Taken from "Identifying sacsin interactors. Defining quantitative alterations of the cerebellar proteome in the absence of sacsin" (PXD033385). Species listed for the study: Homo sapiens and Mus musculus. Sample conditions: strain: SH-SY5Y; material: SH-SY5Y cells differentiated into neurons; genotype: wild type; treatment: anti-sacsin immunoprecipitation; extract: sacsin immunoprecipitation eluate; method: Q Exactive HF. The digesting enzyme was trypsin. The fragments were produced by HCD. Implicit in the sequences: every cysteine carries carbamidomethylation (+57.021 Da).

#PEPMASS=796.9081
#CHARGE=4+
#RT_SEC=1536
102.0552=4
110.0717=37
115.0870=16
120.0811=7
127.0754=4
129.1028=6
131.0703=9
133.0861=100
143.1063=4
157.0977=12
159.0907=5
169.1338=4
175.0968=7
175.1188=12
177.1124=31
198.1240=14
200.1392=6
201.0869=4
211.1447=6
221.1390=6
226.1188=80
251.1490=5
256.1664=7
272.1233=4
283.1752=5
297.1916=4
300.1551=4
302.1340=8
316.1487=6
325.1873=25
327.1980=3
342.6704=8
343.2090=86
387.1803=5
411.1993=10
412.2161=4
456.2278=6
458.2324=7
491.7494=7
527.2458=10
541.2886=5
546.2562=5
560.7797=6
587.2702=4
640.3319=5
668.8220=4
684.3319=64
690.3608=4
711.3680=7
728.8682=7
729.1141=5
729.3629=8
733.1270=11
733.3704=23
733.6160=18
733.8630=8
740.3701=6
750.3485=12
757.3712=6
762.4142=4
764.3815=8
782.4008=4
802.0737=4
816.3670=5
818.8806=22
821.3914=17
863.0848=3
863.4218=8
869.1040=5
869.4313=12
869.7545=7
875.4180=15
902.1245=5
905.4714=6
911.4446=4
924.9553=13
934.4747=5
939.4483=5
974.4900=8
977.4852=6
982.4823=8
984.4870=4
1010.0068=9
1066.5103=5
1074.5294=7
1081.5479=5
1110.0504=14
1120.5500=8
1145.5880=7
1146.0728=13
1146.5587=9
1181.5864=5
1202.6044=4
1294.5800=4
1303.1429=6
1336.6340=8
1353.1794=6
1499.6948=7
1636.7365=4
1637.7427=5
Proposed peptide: VGVPQVSDLAAEAVVLHYTDWLHPEDPAR (prob. 99%)
Formula: C144H218N38O44
Theoretical neutral mass: 3183.5989 Da
Precursor error: +1.4 ppm
Intensity explained: 58%
Bonds covered: 22 of 28
Protein's organism: Homo sapiens
Neutral mass: 3183.603 Da
Explained peaks:
- 102.0552: Imm-E
- 110.0717: Imm-H
- 129.1028: a(2)
- 157.0977: b(2)
- 159.0907: Imm-W
- 175.1188: y(1)
- 198.1240: int(PQ-CO)
- 201.0869: int(AE)
- 226.1188: int(PQ)
- 251.1490: int(LH)
- 256.1664: b(3)
- 272.1233: int(AAE)
- 300.1551: int(DLA)
- 302.1340: int(VSD)
- 316.1487: int(SDL)
- 325.1873: int(VPQ)
- 342.6704: y(6) 2+
- 343.2090: y(3)
- 411.1993: y(7) 2+
- 458.2324: y(4)
- 527.2458: int(PQVSD)
- 546.2562: y(13) 3+
- 560.7797: y(9) 2+
- 587.2702: y(5)
- 640.3319: int(PQVSDL)
- 668.8220: y(11) 2+
- 684.3319: y(6)
- 740.3701: y(19) 3+
- 750.3485: y(12) 2+
- 782.4008: b(8)
- 818.8806: y(13) 2+
- 821.3914: y(7)
- 869.1040: y(23) 3+
- 869.4313: y(23) 3+ iso1
- 875.4180: y(14) 2+
- 902.1245: y(24) 3+
- 924.9553: y(15) 2+
- 934.4747: y(8)
- 974.4900: y(16) 2+
- 1010.0068: y(17) 2+
- 1074.5294: y(18) 2+
- 1110.0504: y(19) 2+
- 1120.5500: y(9)
- 1303.1429: y(23) 2+
- 1336.6340: y(11)
- 1499.6948: y(12)
- 1636.7365: y(13)
- 1637.7427: y(13) iso1